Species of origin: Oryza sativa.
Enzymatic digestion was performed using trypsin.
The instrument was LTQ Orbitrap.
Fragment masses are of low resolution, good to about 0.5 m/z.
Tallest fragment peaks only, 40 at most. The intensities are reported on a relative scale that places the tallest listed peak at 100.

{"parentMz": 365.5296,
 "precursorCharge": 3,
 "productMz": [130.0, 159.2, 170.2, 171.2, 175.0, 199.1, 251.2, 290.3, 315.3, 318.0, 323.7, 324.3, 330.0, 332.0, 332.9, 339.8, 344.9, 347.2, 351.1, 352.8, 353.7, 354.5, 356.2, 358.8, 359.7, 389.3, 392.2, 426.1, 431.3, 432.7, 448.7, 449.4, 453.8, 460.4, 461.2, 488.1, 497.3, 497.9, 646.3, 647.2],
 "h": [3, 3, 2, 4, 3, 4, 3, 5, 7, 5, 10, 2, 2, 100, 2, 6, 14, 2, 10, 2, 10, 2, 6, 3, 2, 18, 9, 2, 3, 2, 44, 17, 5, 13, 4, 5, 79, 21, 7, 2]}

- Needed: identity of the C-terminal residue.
  The residue is arginine (R).

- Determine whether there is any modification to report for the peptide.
  Nope.

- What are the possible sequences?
  TPLHWAVDR - 99%

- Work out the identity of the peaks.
  290.3 y2 | 389.3 y3 | 460.4 y4 | 646.3 y5 | 323.7 y5^2 | 392.2 y6^2 | 448.7 y7^2 | 497.3 y8^2 | 332.0 y8^3 | 199.1 b2 | 449.4 b4 | 353.7 b6^2 | 431.3 b4-H2O | 344.9 b6-H2O^2 | 171.2 a2 | 159.2 W immonium | 461.2 y4 13C | 647.2 y5 13C

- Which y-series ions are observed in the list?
  y2, y3, y4, y5, y6, y7 and y8.

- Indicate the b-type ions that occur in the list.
  b2, b4 and b6.

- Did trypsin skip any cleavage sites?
  Count: 0.